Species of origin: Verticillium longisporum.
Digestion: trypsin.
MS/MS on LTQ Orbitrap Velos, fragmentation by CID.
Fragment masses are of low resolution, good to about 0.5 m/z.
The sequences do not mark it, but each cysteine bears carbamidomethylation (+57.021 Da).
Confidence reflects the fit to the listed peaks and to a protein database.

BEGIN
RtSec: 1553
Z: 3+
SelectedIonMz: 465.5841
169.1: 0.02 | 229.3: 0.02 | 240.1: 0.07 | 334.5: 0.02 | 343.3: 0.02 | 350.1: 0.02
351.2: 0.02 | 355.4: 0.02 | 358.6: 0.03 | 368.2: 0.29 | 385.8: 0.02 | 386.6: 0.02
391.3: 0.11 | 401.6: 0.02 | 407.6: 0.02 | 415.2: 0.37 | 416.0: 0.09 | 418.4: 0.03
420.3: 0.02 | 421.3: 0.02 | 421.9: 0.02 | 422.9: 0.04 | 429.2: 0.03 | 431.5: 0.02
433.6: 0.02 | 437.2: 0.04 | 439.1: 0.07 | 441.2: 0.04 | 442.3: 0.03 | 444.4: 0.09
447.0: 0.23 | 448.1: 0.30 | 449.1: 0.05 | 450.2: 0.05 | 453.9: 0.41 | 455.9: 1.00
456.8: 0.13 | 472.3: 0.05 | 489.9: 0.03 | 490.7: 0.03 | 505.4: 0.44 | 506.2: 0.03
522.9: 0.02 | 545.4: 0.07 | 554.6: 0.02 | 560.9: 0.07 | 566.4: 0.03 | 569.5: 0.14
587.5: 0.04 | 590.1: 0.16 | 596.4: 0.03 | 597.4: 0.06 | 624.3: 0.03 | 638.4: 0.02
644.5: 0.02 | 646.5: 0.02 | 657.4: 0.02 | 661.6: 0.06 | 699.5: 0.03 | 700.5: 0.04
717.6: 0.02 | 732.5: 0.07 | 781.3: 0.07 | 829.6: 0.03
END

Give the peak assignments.
444.4,y4
545.4,y5
391.3,y7++
455.9,y8++
505.4,y9++
569.5,y10++
447.0,y8-H2O++
240.1,b2-H2O
368.2,b3-H2O

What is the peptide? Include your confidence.
EQQVEHVTGVLR (secure, 99%)

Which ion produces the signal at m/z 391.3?
Ion y7++ is the peak at m/z 391.3: the last 7 residues (HVTGVLR), charge 2+.

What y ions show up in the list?
y4, y5, y7, y8, y9 and y10.